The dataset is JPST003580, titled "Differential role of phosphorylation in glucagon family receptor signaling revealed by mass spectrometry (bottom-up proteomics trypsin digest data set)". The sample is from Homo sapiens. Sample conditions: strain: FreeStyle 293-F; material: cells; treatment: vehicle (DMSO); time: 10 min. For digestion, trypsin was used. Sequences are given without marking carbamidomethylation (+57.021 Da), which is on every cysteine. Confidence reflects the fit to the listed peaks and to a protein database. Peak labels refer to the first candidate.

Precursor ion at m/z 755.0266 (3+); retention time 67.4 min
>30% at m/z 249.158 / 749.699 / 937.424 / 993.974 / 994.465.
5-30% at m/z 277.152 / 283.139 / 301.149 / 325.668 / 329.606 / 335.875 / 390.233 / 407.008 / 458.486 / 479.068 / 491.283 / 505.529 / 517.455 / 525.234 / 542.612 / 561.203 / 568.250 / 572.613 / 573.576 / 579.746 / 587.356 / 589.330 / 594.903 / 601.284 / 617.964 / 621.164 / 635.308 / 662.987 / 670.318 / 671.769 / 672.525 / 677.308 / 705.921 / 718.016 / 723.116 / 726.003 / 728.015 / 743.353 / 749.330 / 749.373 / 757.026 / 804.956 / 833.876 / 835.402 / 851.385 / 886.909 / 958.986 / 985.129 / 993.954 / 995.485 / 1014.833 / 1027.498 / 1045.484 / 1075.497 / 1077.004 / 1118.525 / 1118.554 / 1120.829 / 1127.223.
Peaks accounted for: nothing assigned
Top hit: no confident match